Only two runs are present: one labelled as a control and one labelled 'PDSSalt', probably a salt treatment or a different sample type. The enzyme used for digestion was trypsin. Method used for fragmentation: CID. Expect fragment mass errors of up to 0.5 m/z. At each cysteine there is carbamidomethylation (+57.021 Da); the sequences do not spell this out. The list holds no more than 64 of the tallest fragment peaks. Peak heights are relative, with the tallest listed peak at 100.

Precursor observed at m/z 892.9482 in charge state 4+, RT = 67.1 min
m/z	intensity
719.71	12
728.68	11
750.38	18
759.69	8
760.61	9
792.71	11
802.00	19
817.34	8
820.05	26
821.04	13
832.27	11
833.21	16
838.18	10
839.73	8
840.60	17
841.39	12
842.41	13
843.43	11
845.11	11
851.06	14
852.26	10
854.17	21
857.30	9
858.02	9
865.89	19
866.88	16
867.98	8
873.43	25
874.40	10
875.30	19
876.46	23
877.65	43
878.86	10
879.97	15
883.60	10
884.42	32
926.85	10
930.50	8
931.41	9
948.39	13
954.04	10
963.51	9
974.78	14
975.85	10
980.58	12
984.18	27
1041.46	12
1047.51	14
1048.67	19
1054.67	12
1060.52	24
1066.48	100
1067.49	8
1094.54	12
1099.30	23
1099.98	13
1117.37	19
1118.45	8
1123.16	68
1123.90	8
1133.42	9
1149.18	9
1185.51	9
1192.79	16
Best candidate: TTAVGAEIAHSFSSNENTITVGTQHELDPLTTVK (0.90)
PTMs: none
Elemental formula: C153H246N42O56
Mass error: -1.6 ppm
Matched intensity: 25%
Cleavages seen: 6 of 33
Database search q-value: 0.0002
Fragment annotation: b21²⁺ or y30³⁺ (1066.48), y32³⁺ (1123.16), y18²⁺ (984.18), y19²⁺ (1048.67), y22²⁺ (1192.79), b22²⁺ (1094.54), y21²⁺ (1149.18), b12 (1185.51)